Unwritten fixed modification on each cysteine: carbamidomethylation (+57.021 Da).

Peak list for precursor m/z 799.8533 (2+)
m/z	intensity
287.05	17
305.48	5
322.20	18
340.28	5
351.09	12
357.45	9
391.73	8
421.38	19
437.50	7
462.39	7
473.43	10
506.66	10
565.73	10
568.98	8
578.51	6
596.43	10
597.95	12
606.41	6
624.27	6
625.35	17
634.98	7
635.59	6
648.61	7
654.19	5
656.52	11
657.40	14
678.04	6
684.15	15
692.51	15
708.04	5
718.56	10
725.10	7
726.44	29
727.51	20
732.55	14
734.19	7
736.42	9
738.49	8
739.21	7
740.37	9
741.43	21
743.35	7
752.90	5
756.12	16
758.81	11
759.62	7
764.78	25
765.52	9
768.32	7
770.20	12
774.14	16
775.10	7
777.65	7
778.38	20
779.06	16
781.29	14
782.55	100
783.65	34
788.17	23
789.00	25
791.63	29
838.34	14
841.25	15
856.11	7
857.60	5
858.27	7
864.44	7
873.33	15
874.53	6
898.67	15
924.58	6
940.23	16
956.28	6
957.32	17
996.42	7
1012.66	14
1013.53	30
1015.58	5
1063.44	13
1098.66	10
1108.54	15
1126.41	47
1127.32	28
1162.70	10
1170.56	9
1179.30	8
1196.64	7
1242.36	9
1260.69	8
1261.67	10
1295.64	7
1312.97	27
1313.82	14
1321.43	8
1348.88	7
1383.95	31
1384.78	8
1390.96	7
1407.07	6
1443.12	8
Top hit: NTAWNNGDTGFVM[+15.9949]R
Posterior probability: 99%
Could also be: none
Share of listed intensity explained: 29%
Identified fragments: 287.05 (b3), 322.20 (y2), 421.38 (y3 or y7(2+)), 473.43 (b4), 625.35 (y5), 692.51 (y12(2+)), 726.44 (y6), 740.37 (b7-H2O), 741.43 (b7-NH3), 841.25 (y7), 873.33 (b8), 874.53 (b8 13C), 898.67 (y8), 1012.66 (y9), 1013.53 (b10-H2O), 1108.54 (y10-H2O), 1126.41 (y10), 1127.32 (y10 13C), 1295.64 (y11-NH3), 1383.95 (y12), 1384.78 (y12 13C)

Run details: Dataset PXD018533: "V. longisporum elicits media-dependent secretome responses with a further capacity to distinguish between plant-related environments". Derived from Verticillium longisporum. The sample: strain: Vl43; material: culture supernatant (exoproteome); medium: simulated xylem medium; time: 4 days in test medium after 4 days pre-culture. Protease: trypsin. Instrument: LTQ Orbitrap Velos (fragmentation by CID). Fragment masses are of low resolution, good to about 0.5 m/z.